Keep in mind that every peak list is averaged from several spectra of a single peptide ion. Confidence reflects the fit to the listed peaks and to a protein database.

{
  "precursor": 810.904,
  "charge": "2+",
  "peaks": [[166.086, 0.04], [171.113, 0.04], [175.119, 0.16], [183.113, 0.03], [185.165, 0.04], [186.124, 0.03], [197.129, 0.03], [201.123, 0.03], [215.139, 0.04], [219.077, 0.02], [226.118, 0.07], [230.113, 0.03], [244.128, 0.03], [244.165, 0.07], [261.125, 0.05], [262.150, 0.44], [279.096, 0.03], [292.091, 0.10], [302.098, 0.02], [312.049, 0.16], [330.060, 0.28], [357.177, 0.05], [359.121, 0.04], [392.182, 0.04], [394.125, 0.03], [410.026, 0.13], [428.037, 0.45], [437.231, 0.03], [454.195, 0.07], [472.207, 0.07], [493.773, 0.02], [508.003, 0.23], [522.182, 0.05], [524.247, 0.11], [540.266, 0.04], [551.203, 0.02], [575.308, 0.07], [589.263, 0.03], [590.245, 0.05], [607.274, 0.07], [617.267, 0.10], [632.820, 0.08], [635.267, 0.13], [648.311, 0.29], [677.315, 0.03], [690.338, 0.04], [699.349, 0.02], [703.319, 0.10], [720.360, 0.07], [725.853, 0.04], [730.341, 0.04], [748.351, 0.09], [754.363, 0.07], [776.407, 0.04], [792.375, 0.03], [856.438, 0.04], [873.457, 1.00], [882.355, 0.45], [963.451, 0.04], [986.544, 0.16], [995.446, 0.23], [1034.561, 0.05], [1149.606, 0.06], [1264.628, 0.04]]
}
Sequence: LGADDYLPKPFNDR (confidence 0.99)
Matched intensity: 45% | Backbone bonds with an ion: 10 of 13 | Taxon: Escherichia coli
Fragment matches:
mz,ion
175.119,y1
648.311,y5
776.407,y6
873.457,y7
437.231,y7^2+
986.544,y8
493.773,y8^2+
1149.606,y9
575.308,y9^2+
1264.628,y10
632.820,y10^2+
690.338,y11^2+
725.853,y12^2+
754.363,y13^2+
171.113,b2
357.177,b4
472.207,b5
635.267,b6
748.351,b7
856.438,y7-NH3
454.195,b5-H2O
730.341,b7-H2O
607.274,a6
720.360,a7
279.096,int(DY)
302.098,int(ADD)
359.121,int(GADD)
392.182,int(DYL)
394.125,int(DDY)
699.349,int(PKPFND)

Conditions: The sample comes from Escherichia coli. MS2 fragmentation method: HCD.